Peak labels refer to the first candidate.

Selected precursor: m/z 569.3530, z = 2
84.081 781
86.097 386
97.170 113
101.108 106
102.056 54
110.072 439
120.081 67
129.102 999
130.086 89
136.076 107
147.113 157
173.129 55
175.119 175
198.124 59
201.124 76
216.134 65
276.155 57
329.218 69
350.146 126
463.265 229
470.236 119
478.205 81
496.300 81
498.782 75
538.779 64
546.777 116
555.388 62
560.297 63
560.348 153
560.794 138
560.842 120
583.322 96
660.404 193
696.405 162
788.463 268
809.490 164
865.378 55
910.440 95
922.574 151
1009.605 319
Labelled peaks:
* 147.113 = y1
* 276.155 = y2
* 470.236 = y4
* 583.322 = y5
* 696.405 = y6
* 809.490 = y7
* 922.574 = y8
* 1009.605 = y9
* 216.134 = b2
* 329.218 = b3
* 555.388 = b5
* 496.300 = b9++
* 129.102 = y1-H2O
* 130.086 = y1-NH3
* 198.124 = b2-H2O
* 101.108 = a1
* 560.348 = p-H2O++
* 560.842 = p-NH3++
* 173.129 = int SI-CO
* 201.124 = int SI
* 84.081 = immonium K-NH3
* 86.097 = immonium L/I
* 102.056 = immonium E
* 110.072 = immonium H
Call: KSILLLGHEK [0.99]
Share of listed intensity explained: 71%; Cleavages seen: 8 of 9; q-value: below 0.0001; From protein: LP02352p (Dmel\CG18596, Q9VD22); Location: 1082-1091; Measured neutral mass: 1136.691 Da; Order taken from the database: G7-H8

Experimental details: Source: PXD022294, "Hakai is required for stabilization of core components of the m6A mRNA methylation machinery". Sampled organism(s): Drosophila melanogaster. Recorded for this sample: strain: S2R+; material: cells; genotype: control knockdown (lacZ dsRNA). Digestion enzyme: trypsin. Acquired on Q Exactive Plus with HCD.